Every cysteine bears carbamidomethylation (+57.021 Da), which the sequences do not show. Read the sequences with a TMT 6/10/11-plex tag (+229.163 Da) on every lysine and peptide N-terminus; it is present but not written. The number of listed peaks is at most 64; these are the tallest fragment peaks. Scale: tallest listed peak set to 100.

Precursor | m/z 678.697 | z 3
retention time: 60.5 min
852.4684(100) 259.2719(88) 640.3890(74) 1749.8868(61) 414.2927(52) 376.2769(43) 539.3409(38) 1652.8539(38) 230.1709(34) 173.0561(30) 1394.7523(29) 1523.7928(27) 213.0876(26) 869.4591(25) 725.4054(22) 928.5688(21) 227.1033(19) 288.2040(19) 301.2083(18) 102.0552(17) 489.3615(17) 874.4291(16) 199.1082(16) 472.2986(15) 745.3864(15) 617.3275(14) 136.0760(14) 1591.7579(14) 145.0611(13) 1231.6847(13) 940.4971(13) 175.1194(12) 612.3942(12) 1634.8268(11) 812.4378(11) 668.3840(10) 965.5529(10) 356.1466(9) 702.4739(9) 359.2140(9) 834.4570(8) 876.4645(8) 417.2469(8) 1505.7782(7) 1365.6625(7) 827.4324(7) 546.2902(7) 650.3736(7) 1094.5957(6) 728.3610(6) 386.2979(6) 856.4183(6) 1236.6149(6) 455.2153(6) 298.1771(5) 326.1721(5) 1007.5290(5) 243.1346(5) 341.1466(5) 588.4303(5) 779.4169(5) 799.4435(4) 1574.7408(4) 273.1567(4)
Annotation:
| m/z | ion |
|---|---|
| 376.2769 | y1 |
| 539.3409 | y2 |
| 668.3840 | y3 |
| 725.4054 | y4 |
| 812.4378 | y5 |
| 869.4591 | y6 |
| 940.4971 | y7 |
| 301.2083 | b1 |
| 414.2927 | b2 |
| 640.3890 | b4 |
| 852.4684 | b6 |
| 965.5529 | b7 |
| 1094.5957 | b8 |
| 650.3736 | y3-H2O |
| 834.4570 | b6-H2O |
| 386.2979 | a2 |
| 612.3942 | a4 |
| 326.1721 | int(PDI) |
| 455.2153 | int(EPDI) |
| 102.0552 | imm. E |
| 136.0760 | imm. Y |
| 230.1709 | intact tag |
Ranked matches:
  ALPEPDIEAGSGEYK	0.99
PTMs: only the fixed ones
Intensity explained: 45%
Neutral mass: 2033.069 Da
Residues whose order the peaks leave open: P3-E4, P5-D6

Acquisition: Sample from Bacillus subtilis PY79. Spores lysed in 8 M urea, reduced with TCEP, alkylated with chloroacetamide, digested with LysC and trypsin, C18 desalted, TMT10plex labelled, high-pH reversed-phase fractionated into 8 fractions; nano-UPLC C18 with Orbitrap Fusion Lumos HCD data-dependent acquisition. Recorded for this sample: strain: PY79; material: mature spores; extract: high pH reversed-phase peptide fraction; fraction: 1. Proteolysis: trypsin.